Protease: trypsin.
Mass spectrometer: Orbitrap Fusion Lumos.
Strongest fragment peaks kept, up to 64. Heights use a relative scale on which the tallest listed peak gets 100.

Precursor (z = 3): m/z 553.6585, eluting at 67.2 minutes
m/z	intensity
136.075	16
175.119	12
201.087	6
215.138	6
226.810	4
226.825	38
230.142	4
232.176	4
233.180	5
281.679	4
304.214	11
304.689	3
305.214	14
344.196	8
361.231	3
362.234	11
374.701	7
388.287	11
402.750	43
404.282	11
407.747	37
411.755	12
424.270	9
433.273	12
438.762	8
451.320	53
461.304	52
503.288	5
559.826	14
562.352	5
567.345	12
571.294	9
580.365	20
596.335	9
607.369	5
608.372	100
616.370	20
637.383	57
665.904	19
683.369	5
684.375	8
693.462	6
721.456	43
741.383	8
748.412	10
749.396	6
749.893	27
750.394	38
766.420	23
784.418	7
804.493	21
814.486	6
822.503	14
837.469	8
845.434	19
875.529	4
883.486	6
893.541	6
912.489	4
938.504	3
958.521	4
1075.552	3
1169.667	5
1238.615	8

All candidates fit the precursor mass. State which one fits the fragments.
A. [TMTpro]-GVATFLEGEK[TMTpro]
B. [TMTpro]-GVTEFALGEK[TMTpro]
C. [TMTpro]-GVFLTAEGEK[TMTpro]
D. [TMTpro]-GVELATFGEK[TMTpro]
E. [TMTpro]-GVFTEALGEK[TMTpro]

Best fit: C
b and y ions with a match: 7 for A, 6 for B, 12 for C, 6 for D and 6 for E.

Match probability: 0.99
Peak annotations: 608.372 b3 | 637.383 y3 | 451.320 y1 | 461.304 b2 | 721.456 b4 | 766.420 y4 | 804.493 b5-H2O | 580.365 y2 | 822.503 b5 | 305.214 cleaved tag | 362.234 b1 | 748.412 y4-H2O | 837.469 y5 | 893.541 b6 | 201.087 int AE | 215.138 int LT | 749.396 y4-NH3 | 693.462 a4 | 562.352 y2-H2O | 281.679 y2-H2O++ | 875.529 b6-H2O | 938.504 y6
Apparently also in the isolation window: [TMTpro]-AGYSTVVLIEGPDK[TMTpro]R (4+), giving 175.119 y1 | 433.273 b2 | 596.335 b3 | 683.369 b4 | 784.418 b5 | 883.486 b6